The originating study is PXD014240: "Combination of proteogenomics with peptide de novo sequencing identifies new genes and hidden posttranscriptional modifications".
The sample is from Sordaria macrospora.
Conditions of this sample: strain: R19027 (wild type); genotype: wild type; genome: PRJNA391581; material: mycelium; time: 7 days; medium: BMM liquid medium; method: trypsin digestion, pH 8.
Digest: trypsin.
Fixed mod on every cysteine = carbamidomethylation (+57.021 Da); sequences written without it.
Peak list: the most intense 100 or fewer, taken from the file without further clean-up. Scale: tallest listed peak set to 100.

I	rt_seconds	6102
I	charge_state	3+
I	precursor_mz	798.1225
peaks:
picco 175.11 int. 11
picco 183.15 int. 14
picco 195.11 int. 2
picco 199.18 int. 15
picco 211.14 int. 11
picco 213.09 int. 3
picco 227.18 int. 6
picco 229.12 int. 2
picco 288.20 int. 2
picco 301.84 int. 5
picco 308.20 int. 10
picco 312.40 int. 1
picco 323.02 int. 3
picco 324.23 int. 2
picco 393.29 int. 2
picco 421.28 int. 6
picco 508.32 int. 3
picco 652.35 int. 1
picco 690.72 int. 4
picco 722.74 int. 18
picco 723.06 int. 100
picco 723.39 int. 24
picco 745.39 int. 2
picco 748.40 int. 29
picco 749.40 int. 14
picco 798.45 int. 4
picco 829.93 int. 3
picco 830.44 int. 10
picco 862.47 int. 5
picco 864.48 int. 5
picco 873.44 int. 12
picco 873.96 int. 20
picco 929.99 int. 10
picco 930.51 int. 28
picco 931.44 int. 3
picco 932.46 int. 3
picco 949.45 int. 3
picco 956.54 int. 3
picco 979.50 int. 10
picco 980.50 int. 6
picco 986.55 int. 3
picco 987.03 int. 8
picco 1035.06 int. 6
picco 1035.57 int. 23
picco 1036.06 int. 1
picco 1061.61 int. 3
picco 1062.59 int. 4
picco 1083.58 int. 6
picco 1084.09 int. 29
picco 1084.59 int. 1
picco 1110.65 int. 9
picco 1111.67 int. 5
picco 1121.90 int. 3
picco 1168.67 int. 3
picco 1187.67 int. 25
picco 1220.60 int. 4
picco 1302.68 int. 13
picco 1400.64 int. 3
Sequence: IIPPILSGLADDVETIRETALR
Estimated probability: 90%
Mods: none; Elemental formula: C106H182N28O34; Monoisotopic mass: 2391.3373 Da; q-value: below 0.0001; Protein's organism: Sordaria macrospora
What each peak is: 199.18 -> a2 | 227.18 -> b2 | 288.20 -> y2 | 308.20 -> internal IPP | 324.23 -> b3 | 393.29 -> a4 | 421.28 -> b4 | 829.93 -> y15++ | 873.44 -> y16++ | 929.99 -> y17++ | 986.55 -> y18++ | 1035.06 -> y19++ | 1083.58 -> y20++ | 1187.67 -> y10 | 1302.68 -> y11